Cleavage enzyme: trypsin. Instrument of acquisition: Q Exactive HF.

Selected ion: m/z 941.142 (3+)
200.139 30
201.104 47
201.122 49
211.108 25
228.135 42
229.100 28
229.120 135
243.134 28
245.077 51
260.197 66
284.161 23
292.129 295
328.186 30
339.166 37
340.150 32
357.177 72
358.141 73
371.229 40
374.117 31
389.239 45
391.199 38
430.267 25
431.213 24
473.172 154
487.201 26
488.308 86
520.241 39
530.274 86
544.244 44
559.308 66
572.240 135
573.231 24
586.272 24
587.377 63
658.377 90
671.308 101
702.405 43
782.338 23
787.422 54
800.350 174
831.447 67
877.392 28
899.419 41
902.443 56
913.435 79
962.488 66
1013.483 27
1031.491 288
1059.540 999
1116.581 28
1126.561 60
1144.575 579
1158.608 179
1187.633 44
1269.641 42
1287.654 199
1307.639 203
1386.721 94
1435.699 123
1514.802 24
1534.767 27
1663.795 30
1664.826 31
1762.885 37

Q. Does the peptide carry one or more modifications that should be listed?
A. No reportable modification.

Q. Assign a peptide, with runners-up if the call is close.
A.
* KSTLEVEDEIYQVEVPMEDVVEIK	99%

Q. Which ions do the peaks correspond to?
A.
- y2, 260.20
- y3, 389.24
- y4, 488.31
- y5, 587.38
- y6, 702.41
- y7, 831.45
- y8, 962.49
- y9, 1059.54
- y9++, 530.27
- y10, 1158.61
- y11, 1287.65
- y12, 1386.72
- b4, 430.27
- b5, 559.31
- b6, 658.38
- b7, 787.42
- b8, 902.44
- b9, 1031.49
- b10, 1144.58
- b11, 1307.64
- b12, 1435.70
- b13, 1534.77
- b14, 1663.80
- b15, 1762.89
- y3-H2O, 371.23
- y11-H2O, 1269.64
- b9-H2O, 1013.48
- b10-H2O, 1126.56
- a10, 1116.58
- int. QV-CO, 200.14
- int. EV-CO, 201.12
- int. EV-H2O, 211.11
- int. QV, 228.14
- int. PM, 229.10
- int. EV, 229.12
- int. LE, 243.13
- int. ED, 245.08
- int. YQ, 292.13
- int. VEV, 328.19
- int. QVE-H2O, 339.17
- int. QVE, 357.18
- int. PME, 358.14
- int. YQV, 391.20
- int. STLE, 431.21
- int. PMED, 473.17
- int. EDEI, 487.20
- int. YQVE, 520.24
- int. PMEDV, 572.24
- int. PMEDVV, 671.31

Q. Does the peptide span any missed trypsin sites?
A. Cleavage did not occur after K1; the total is 1.